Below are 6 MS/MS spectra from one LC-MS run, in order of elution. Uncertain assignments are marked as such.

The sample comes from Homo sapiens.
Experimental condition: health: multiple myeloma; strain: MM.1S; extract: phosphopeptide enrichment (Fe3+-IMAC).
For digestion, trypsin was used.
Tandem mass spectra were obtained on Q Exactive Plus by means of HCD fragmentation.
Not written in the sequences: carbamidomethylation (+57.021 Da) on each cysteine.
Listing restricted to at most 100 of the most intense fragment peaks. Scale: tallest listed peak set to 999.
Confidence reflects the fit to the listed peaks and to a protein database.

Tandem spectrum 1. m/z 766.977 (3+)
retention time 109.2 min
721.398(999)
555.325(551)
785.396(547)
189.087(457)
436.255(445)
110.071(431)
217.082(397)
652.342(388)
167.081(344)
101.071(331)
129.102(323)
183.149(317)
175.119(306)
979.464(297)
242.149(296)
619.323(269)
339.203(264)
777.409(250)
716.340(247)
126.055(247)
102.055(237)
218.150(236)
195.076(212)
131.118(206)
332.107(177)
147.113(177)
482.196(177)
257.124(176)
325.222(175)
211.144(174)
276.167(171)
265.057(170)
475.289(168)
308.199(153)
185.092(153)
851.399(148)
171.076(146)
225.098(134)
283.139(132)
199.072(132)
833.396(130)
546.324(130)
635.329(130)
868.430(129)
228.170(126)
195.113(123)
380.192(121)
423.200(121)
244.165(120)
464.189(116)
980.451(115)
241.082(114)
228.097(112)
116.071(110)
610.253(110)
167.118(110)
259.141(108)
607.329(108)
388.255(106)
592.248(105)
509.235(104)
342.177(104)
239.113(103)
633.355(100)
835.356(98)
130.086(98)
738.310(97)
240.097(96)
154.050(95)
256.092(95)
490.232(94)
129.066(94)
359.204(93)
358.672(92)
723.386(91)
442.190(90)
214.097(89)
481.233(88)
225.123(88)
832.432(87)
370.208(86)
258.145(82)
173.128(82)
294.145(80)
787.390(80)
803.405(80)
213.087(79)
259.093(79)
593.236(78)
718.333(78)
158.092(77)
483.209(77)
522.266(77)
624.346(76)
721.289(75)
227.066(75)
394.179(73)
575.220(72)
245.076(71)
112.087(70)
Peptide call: SEDPPGQEAGS(+79.97)EEEGSSASGLAK
Conf.: 85%
Also possible: SEDPPGQEAGSEEEGS(+79.97)SASGLAK, probability 5%
Modifications: phosphorylation on S11; Formula: C88H140N25O45P; Protein: Clustered mitochondria protein homolog (CLUH, O75153); Residues: 654-676
Labelled peaks, assuming the first: 101.07 -> immonium Q, 102.06 -> immonium E, 129.10 -> y1-H2O, 130.09 -> y1-NH3, 147.11 -> y1, 189.09 -> a2, 199.07 -> b2-H2O, 217.08 -> b2, 218.15 -> y2, 332.11 -> b3, 388.26 -> y4, 475.29 -> y5, 546.32 -> y6, 633.36 -> y7, 721.29 -> y15-H2O++, 777.41 -> y9

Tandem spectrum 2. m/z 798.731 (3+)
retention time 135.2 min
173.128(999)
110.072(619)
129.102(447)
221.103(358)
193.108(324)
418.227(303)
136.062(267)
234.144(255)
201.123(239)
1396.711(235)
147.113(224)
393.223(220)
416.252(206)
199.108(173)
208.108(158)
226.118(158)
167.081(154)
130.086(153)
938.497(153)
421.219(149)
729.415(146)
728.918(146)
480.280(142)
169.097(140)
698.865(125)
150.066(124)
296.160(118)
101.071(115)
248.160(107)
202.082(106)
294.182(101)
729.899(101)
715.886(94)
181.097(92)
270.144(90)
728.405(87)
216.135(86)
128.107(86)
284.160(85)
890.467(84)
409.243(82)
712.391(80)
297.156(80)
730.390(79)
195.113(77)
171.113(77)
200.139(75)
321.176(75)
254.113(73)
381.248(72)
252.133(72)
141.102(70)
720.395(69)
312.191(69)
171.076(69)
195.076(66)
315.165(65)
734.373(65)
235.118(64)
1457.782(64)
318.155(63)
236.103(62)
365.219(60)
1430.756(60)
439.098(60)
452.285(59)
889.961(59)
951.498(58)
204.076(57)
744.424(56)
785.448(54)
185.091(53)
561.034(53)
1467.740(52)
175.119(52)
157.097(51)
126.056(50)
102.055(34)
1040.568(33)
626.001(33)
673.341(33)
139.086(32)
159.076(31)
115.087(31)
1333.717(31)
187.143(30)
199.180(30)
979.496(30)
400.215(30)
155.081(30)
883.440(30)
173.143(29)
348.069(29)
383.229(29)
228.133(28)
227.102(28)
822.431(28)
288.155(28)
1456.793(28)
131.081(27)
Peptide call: SLT(+79.97)HPPTIAPEGSRPQGGLPSSK
Conf.: 80%
Also possible: S(+79.97)LTHPPTIAPEGSRPQGGLPSSK, probability 20%
Protein: Probable helicase senataxin (SETX, Q7Z333); Residues: 2472-2494
Labelled peaks, assuming the first: 101.07 -> immonium Q, 102.06 -> immonium E, 110.07 -> immonium H, 129.10 -> y1-H2O, 130.09 -> y1-NH3, 147.11 -> y1, 173.13 -> a2, 201.12 -> b2, 216.14 -> y2-H2O, 228.13 -> int. GGL, 234.14 -> y2, 284.16 -> b3-H3PO4, 294.18 -> int. PTI-H2O, 296.16 -> int. PPT, 312.19 -> int. PTI, 321.18 -> y3, 383.23 -> int. PTIA, 400.22 -> y4-H2O, 409.24 -> int. PPTI, 418.23 -> y4, 421.22 -> b4-H3PO4, 480.28 -> int. PPTIA, 698.87 -> y14++, 734.37 -> y15++, 883.44 -> b18-H3PO4++, 889.96 -> y18++, 890.47 -> y18++ 13C, 938.50 -> y19++, 1396.71 -> y14, 1467.74 -> y15

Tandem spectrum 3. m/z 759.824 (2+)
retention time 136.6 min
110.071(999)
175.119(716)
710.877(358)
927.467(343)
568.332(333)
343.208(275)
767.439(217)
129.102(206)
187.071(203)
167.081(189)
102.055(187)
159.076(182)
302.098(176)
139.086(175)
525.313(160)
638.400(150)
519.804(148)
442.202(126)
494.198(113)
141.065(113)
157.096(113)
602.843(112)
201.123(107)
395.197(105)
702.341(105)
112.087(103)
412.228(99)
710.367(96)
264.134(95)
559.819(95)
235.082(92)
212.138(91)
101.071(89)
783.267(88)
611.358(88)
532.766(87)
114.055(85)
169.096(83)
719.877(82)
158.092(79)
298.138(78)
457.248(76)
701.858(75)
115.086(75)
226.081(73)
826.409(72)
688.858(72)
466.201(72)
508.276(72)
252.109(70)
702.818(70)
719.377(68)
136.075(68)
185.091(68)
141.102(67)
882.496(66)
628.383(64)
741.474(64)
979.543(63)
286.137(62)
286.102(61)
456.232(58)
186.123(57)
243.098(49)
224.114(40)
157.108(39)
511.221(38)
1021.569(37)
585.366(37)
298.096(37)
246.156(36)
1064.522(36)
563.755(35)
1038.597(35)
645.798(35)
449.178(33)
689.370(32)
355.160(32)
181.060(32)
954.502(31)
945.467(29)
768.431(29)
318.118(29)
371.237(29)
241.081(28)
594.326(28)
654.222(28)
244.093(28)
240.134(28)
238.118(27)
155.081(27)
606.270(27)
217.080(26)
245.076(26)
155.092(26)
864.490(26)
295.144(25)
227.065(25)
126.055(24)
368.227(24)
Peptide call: (+42.01)-AENHCELLS(+79.97)PAR
Conf.: 99%
Modifications: acetylation on the N-terminus and phosphorylation on S9; Formula: C59H96N19O24PS; Protein: BTB/POZ domain-containing protein KCTD5 (KCTD5, Q9NXV2); Residues: 2-13
Labelled peaks: 102.06 -> immonium E, 110.07 -> immonium H, 112.09 -> immonium R-NH3, 114.06 -> b1, 157.11 -> y1-H2O, 158.09 -> y1-NH3, 175.12 -> y1, 243.10 -> b2, 246.16 -> y2, 343.21 -> y3, 412.23 -> y4-H3PO4, 449.18 -> int. LS(+79.97)PA, 466.20 -> a4, 494.20 -> b4, 525.31 -> y5-H3PO4, 532.77 -> y9-H3PO4++, 606.27 -> y5-NH3, 638.40 -> y6-H3PO4, 654.22 -> b5, 767.44 -> y7-H3PO4, 783.27 -> b6, 927.47 -> y8-H3PO4, 1064.52 -> y9-H3PO4

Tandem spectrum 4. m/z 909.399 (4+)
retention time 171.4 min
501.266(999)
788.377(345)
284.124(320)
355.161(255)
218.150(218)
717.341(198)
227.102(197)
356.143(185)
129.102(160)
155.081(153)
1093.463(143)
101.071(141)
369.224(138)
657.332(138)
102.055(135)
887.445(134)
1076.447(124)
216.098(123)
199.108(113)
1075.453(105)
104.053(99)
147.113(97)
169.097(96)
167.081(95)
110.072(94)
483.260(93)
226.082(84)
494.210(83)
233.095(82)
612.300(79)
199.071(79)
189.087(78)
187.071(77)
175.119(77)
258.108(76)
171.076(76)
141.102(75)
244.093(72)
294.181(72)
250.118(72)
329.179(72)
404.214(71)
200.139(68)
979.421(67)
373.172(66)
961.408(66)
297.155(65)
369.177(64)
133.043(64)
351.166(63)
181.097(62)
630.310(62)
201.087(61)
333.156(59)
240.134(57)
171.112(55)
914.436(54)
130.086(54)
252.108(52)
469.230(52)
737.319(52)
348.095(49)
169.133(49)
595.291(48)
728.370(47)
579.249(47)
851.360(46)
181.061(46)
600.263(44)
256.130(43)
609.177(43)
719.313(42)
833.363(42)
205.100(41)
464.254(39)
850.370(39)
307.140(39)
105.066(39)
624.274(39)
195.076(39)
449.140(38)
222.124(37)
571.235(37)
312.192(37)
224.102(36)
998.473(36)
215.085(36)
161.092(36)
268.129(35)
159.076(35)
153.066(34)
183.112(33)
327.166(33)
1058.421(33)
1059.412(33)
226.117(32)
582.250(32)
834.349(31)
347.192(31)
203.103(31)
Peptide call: ENENIHNQNPEELCTS(+79.97)PTLMTSQVASEPGEAK
Conf.: 60%
Also possible: ENENIHNQNPEELCT(+79.97)SPTLMTSQVASEPGEAK, probability 10%; ENENIHNQNPEELCTSPT(+79.97)LMTSQVASEPGEAK, probability 5%; ENENIHNQNPEELCTSPTLMTS(+79.97)QVASEPGEAK, probability 5%
Protein: Bridging integrator 2 (BIN2, Q9UBW5); Residues: 483-514
Labelled peaks, assuming the first: 101.07 -> immonium Q, 102.06 -> a1, 104.05 -> immonium M, 110.07 -> immonium H, 129.10 -> y1-H2O, 130.09 -> y1-NH3, 133.04 -> immonium C(cam), 147.11 -> y1, 155.08 -> int. PG, 159.08 -> int. AS, 161.09 -> int. TS-CO, 171.08 -> int. TS-H2O, 171.11 -> int. VA, 181.10 -> int. PT-H2O, 187.07 -> int. GE, 189.09 -> int. TS, 199.11 -> int. PT, 200.14 -> y2-H2O, 201.09 -> int. EA, 205.10 -> int. MT-CO, 215.09 -> int. MT-H2O, 216.10 -> a2, 218.15 -> y2, 226.08 -> b2-H2O, 227.10 -> int. PE, 233.10 -> int. MT, 244.09 -> b2, 252.11 -> int. HN, 258.11 -> int. GEA, 284.12 -> int. EPG, 294.18 -> int. PTL-H2O, 312.19 -> int. PTL, 329.18 -> y3-H2O, 347.19 -> y3, 355.16 -> int. PGEA, 356.14 -> int. PEE, 404.21 -> y4, 469.23 -> int. PEEL, 483.26 -> y5-H2O, 494.21 -> int. HNQN, 501.27 -> y5, 582.25 -> b5-H2O, 600.26 -> b5, 612.30 -> y6-H2O, 630.31 -> y6, 717.34 -> y7, 719.31 -> b6-H2O, 737.32 -> b6, 788.38 -> y8, 851.36 -> b7, 887.45 -> y9, 961.41 -> b8-H2O, 979.42 -> b8, 998.47 -> y10-NH3, 1075.45 -> b9-H2O, 1076.45 -> b9-NH3, 1093.46 -> b9

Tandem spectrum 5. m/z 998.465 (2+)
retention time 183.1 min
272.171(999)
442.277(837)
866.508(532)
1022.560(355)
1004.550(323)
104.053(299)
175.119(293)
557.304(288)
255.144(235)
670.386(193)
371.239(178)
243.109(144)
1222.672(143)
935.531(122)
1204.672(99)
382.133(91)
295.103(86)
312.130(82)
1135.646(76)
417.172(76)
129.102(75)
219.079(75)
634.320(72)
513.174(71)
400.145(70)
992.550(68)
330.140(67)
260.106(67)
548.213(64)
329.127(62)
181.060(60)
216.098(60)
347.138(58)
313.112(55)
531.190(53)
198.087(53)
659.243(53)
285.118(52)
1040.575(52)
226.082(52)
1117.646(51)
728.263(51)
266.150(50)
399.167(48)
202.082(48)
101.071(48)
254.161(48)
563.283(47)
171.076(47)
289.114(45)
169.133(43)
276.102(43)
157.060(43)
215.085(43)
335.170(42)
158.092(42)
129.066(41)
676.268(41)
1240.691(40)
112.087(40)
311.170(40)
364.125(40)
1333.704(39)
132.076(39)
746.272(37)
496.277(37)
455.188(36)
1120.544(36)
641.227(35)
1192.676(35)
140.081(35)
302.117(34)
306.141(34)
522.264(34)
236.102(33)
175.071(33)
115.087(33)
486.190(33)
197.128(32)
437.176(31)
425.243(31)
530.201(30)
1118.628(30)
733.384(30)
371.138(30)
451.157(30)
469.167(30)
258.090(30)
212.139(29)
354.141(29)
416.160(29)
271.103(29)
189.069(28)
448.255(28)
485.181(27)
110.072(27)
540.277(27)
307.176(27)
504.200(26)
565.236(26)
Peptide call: AGMSSNQSISS(+79.97)PVLDAVPR
Conf.: 98%
Modifications: phosphorylation on S11; Formula: C79H135N24O32PS; Protein: Serine/arginine repetitive matrix protein 2 (SRRM2, Q9UQ35); Residues: 1394-1412
Labelled peaks: 101.07 -> a2, 104.05 -> immonium M, 112.09 -> immonium R-NH3, 129.07 -> b2, 157.06 -> int. SS-H2O, 158.09 -> y1-NH3, 169.13 -> int. PV-CO, 175.07 -> int. SS, 175.12 -> y1, 189.07 -> int. GM, 197.13 -> int. PV, 198.09 -> int. QS-H2O, 202.08 -> int. SN, 216.10 -> int. QS, 219.08 -> int. MS, 243.11 -> int. NQ, 254.16 -> y2-H2O, 255.14 -> y2-NH3, 258.09 -> int. GMS-H2O, 260.11 -> b3, 271.10 -> int. SSN-H2O, 272.17 -> y2, 276.10 -> int. GMS, 289.11 -> int. SSN, 312.13 -> int. SNQ-H2O, 329.13 -> b4-H2O, 330.14 -> int. SNQ, 347.14 -> b4, 364.13 -> int. S(+79.97)PV, 371.24 -> y3, 416.16 -> b5-H2O, 417.17 -> int. SSNQ, 442.28 -> y4, 451.16 -> int. SS(+79.97)PV, 496.28 -> int. PVLDA, 530.20 -> b6-H2O, 531.19 -> b6-NH3, 540.28 -> y5-NH3, 548.21 -> b6, 557.30 -> y5, 659.24 -> b7-NH3, 670.39 -> y6, 676.27 -> b7, 746.27 -> b8-NH3, 866.51 -> y8, 935.53 -> y9-H3PO4, 1022.56 -> y10-H3PO4, 1120.54 -> y10, 1135.65 -> y11-H3PO4, 1222.67 -> y12-H3PO4

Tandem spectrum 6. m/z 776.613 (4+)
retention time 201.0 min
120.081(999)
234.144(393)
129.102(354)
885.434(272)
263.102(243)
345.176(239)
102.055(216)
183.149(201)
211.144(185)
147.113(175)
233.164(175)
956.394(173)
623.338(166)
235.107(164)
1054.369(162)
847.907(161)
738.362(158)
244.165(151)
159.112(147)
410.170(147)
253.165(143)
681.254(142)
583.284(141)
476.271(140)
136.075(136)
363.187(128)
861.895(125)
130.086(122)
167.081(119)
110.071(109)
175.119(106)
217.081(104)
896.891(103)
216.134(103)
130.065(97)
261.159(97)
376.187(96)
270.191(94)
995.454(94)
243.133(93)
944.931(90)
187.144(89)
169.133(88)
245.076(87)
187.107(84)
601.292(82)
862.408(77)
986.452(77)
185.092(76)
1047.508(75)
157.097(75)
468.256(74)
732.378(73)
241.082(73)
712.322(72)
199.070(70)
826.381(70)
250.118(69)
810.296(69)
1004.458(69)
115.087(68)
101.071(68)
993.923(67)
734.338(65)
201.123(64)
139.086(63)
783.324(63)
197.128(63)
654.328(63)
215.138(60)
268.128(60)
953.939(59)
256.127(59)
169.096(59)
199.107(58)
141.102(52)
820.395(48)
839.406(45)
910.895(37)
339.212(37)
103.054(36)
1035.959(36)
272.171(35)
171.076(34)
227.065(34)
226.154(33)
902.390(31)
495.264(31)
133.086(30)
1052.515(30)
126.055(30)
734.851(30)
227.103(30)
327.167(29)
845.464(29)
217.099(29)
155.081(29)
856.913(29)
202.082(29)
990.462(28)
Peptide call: IRS(+79.97)EDEEDLGNARPSAPSTLFDFLESK
Conf.: 99%
Modifications: phosphorylation on S3; Formula: C130H204N35O51P; Protein: Tudor domain-containing protein 3 (TDRD3, Q9H7E2); Residues: 254-280
Labelled peaks: 102.06 -> immonium E, 120.08 -> immonium F, 129.10 -> y1-H2O, 130.09 -> y1-NH3, 141.10 -> int. AP-CO, 147.11 -> y1, 157.10 -> int. PS-CO, 167.08 -> int. PS-H2O, 169.10 -> int. AP, 185.09 -> int. PS, 187.14 -> int. TL-CO, 197.13 -> int. TL-H2O, 199.07 -> int. ES-H2O, 215.14 -> int. TL, 216.13 -> y2-H2O, 217.08 -> int. ES, 227.07 -> int. ED-H2O, 233.16 -> int. LF-CO, 234.14 -> y2, 235.11 -> int. FD-CO, 243.13 -> int. LE, 245.08 -> int. ED, 253.17 -> b2-NH3, 256.13 -> int. PSA, 261.16 -> int. LF, 263.10 -> int. FD, 270.19 -> b2, 339.21 -> b3-H3PO4, 345.18 -> y3-H2O, 363.19 -> y3, 376.19 -> int. LFD, 410.17 -> int. FDF, 468.26 -> b4-H3PO4, 476.27 -> y4, 583.28 -> b5-H3PO4, 623.34 -> y5, 681.25 -> b5, 712.32 -> b6-H3PO4, 734.34 -> b13-H3PO4++, 738.36 -> y6, 783.32 -> b13++, 810.30 -> b6, 826.38 -> b15-H3PO4++, 861.90 -> b16-H3PO4++, 885.43 -> y7, 902.39 -> b16-NH3++, 910.90 -> b16++, 953.94 -> b18-H3PO4++, 956.39 -> b8-H3PO4, 986.45 -> b26+++, 993.92 -> b18-H2O++, 1004.46 -> b19-H3PO4++, 1054.37 -> b8